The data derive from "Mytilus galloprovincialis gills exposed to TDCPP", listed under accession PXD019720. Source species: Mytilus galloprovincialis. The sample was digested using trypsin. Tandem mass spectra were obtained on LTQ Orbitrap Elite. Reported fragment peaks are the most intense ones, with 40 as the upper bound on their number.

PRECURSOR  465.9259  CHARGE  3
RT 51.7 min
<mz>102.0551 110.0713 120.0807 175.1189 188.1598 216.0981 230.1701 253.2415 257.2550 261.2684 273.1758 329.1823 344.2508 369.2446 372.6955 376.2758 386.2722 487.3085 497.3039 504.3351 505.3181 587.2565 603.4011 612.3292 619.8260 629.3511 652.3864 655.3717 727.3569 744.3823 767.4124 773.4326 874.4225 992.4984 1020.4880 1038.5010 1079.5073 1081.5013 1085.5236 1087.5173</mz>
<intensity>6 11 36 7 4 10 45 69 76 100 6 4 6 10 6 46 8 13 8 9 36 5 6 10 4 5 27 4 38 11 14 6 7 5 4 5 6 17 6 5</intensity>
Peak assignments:
376.28	y1
505.32	y2
652.39	y3
767.41	y4
386.27	b1
629.35	b3
744.38	b4
372.70	b4^2
1020.49	b6
487.31	y2-18
497.30	b2-17
612.33	b3-17
727.36	b4-17
874.42	b5-17
992.50	a6
102.06	imm E
120.08	imm F
230.17	intact tag
Possible peptides: {"(+229.16)-RQDDFEK(+229.16)": "99%"}
Mods: a TMT 6/10/11-plex tag on the N-terminus and a TMT 6/10/11-plex tag on K7
Chemical formula: C55[13C]8H100N14[15N]2O19
Precursor error: -0.1 ppm
Explained intensity: 46%
Bonds covered: 5 of 6
From protein: PH domain-containing protein (MGAL_10B043892, A0A8B6EVN7)
Position in protein: 129-135
Species: Mytilus galloprovincialis
Observed mass: 1394.756 Da